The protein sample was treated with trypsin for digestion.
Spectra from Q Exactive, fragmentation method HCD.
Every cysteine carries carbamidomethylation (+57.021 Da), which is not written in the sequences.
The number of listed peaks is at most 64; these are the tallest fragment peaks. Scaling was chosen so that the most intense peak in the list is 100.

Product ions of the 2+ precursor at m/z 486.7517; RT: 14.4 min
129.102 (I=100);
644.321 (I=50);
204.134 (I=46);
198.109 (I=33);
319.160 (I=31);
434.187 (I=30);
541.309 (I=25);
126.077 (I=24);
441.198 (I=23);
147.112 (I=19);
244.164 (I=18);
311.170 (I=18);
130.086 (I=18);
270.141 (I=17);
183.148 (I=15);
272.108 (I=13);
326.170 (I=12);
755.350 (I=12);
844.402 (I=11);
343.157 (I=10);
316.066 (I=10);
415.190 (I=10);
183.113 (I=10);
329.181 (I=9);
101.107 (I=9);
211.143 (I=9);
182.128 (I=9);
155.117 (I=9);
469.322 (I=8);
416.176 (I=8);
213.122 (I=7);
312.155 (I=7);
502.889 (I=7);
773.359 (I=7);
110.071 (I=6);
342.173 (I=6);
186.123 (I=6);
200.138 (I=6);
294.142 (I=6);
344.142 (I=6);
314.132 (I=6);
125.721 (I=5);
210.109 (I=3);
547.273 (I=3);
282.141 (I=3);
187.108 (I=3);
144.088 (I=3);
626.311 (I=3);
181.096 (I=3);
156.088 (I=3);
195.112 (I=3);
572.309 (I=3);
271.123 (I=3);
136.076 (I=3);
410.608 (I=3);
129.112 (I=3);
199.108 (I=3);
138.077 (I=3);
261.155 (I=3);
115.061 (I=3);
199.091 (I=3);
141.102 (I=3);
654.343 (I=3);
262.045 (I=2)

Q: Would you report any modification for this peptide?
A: Negative.

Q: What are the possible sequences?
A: KAEPIDDGK
ID confidence: high, 99%
Also possible: none close

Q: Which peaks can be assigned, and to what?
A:
129.102: y1-H2O
644.321: y6
204.134: y2
319.160: y3
434.187: y4
441.198: internal PIDD
147.112: y1
311.170: b3-H2O
130.086: y1-NH3
183.148: internal PI-CO
326.170: internal PID
755.350: y7-H2O
844.402: y8
183.113: b2-NH3
329.181: b3
101.107: a1
211.143: internal PI
182.128: b2-H2O
416.176: y4-H2O
312.155: b3-NH3
773.359: y7
186.123: y2-H2O
200.138: b2
344.142: internal IDD
547.273: y5
187.108: y2-NH3
626.311: y6-H2O
261.155: b5-H2O++
654.343: b6

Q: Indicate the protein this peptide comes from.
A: BPI fold-containing family A member 2 (BPIFA2, Q96DR5, Homo sapiens), residues 113 to 121.

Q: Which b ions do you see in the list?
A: b2, b3 and b6.